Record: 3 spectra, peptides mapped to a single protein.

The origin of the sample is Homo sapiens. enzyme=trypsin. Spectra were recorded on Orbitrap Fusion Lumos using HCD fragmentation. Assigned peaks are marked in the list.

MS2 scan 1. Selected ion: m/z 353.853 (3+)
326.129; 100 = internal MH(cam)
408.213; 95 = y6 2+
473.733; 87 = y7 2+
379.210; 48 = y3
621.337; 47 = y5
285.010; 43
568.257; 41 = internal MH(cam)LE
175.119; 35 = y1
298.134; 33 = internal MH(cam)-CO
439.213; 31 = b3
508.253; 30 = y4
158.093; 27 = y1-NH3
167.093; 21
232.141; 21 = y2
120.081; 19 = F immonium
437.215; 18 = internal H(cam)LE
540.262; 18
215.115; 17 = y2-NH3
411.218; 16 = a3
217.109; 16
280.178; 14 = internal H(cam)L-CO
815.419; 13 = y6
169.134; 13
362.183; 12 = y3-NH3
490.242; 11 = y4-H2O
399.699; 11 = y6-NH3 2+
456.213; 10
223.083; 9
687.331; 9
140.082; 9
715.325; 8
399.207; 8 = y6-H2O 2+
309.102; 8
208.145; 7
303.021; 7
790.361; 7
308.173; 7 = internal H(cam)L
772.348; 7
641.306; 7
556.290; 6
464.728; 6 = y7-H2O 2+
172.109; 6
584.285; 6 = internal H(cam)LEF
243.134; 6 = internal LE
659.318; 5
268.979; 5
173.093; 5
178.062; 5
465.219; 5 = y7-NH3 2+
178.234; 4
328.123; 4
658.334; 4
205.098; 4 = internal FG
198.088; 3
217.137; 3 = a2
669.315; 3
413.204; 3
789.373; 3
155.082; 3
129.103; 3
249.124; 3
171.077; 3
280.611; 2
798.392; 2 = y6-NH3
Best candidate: LMH(cam)LEFGR
Confidence in the match: 90%

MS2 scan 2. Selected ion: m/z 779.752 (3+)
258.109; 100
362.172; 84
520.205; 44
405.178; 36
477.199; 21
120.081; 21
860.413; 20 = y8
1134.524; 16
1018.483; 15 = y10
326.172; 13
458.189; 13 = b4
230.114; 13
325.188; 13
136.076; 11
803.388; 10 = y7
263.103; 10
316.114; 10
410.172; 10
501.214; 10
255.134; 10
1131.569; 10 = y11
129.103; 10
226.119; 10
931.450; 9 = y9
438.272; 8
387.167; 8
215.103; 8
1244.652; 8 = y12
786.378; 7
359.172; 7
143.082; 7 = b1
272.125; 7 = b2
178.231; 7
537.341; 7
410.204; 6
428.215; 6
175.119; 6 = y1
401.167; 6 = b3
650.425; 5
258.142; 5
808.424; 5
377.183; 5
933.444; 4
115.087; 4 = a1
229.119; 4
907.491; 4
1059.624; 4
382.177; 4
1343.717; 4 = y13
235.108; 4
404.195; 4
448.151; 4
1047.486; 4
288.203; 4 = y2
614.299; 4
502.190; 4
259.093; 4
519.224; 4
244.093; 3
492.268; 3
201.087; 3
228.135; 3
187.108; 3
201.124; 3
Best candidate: (carb)-VEEGVPQVLVLISAGPSSDEIR
Confidence in the match: 90%

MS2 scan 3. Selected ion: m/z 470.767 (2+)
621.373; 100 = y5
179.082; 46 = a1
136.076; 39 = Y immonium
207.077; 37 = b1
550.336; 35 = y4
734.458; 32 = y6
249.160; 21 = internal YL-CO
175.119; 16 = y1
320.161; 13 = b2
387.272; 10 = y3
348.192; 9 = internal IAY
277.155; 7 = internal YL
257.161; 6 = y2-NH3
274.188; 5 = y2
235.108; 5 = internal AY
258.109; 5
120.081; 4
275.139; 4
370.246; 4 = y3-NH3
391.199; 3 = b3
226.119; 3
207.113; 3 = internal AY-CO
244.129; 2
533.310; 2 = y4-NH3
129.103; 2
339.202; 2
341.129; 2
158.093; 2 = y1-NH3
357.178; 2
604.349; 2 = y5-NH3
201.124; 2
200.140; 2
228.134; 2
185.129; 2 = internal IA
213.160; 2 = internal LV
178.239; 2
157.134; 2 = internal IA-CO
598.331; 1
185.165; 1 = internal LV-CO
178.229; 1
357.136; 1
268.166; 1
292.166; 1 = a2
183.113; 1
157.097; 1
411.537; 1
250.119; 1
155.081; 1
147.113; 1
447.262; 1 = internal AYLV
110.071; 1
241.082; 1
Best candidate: (carb)-YIAYLVR
Confidence in the match: 90%

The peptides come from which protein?
Collagen alpha-3(VI) chain (COL6A3, P12111).